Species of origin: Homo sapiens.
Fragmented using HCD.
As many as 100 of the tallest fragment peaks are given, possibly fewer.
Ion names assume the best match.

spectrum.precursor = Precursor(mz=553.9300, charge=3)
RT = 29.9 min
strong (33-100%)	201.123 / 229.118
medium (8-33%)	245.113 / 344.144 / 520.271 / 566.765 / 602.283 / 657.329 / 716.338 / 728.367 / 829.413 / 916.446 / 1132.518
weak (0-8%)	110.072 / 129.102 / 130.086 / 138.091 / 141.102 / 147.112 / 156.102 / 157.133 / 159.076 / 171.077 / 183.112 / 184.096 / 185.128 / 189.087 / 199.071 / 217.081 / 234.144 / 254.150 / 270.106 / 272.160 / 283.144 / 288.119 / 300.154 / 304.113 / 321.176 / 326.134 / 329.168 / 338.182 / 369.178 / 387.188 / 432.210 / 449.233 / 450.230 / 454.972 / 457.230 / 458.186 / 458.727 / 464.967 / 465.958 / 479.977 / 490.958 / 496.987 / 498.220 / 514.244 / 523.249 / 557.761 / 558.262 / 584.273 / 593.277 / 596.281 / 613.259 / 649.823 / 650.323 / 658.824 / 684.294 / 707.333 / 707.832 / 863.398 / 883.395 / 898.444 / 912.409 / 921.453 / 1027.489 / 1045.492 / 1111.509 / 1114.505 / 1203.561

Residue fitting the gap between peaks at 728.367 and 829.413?
Measured gap 101.046 versus residue mass 101.048: a match to threonine (T).

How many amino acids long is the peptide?
A total of 16 residues.

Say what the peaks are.
y1 +K = 147.112, y2 +S = 234.144, y3 +S = 321.176, y4 +Q = 449.233, y5 +A = 520.271, y6 +H = 657.329, y6++ = 329.168, y7 +A = 728.367, y8 +T = 829.413, y9 +S = 916.446, y9++ = 458.727, y10 +E = 1045.492, y10++ = 523.249, y11 +S = 1132.518, y11++ = 566.765, y12 +A = 1203.561, y12++ = 602.283, y13++ +L = 658.824, y14++ +D = 716.338, b2 +DL = 229.118, b3 +D = 344.144, b4 +L = 457.230, y1-H2O = 129.102, y1-NH3 = 130.086, y4-NH3 = 432.210, y9-H2O = 898.444, y10-H2O++ = 514.244, y11-H2O = 1114.505, y11-H2O++ = 557.761, y12-H2O++ = 593.277, y13-H2O++ = 649.823, y14-H2O++ = 707.333, b3-H2O = 326.134, a2 = 201.123, internal LA-CO = 157.133, internal AS = 159.076, internal ST-H2O = 171.077, internal LA = 185.128, internal ST = 189.087, internal SE-H2O = 199.071, internal SE = 217.081, internal LAS-H2O = 254.150, internal ASE-H2O = 270.106, internal LAS = 272.160, internal ASE = 288.119, internal DLA = 300.154, internal SES = 304.113, internal DLAS = 387.188, H immonium = 110.072, y11-H2O++ M+1 = 558.262, y13-H2O++ M+1 = 650.323, y14-H2O++ M+1 = 707.832

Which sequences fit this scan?
DLDLASESTAHAQSSK
Chance of being right: 0.99

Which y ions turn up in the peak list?
y1, y2, y3, y4, y5, y6, y7, y8, y9, y10, y11, y12, y13 and y14.

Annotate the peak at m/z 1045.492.
The ion at m/z 1045.492 is y10, corresponding to the last 10 residues (ESTAHAQSSK), charge 1+.

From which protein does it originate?
Scaffold attachment factor B1 (SAFB, Q15424), residues 270 to 285; number of other genes with the same peptide: 1.